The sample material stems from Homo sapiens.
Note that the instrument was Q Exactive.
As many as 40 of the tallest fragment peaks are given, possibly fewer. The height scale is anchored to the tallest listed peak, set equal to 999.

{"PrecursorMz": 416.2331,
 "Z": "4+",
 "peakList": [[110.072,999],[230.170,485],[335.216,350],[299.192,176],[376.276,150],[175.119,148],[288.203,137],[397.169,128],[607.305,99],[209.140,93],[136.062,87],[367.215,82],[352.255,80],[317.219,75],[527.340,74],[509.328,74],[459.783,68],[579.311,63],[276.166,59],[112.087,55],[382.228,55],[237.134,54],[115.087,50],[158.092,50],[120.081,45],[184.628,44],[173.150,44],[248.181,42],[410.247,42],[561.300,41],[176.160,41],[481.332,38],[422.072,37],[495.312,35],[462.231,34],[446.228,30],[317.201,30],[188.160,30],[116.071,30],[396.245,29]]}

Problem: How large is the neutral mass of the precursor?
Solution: The value is 1660.903 Da, the product of (m/z − 1.00728) and 4.

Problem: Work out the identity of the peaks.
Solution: 376.276 y1 +K(+229.16), 317.219 y3(2+) +TR, 410.247 y5(2+) +GE, 459.783 y6(2+) +V, 397.169 b1 +(+229.16)-S(+79.97), 607.305 b3 +PL, 396.245 b2-H3PO4, 509.328 b3-H3PO4, 579.311 a3, 209.140 internal-HV-CO, 237.134 internal-HV, 110.072 H immonium, 112.087 R-NH3 immonium, 230.170 intact tag

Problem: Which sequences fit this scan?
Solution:
1. (+229.16)-S(+79.97)PLHVGETRK(+229.16): confident, 99%

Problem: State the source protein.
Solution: Transcription intermediary factor 1-alpha (TRIM24, O15164), residues 811 to 820.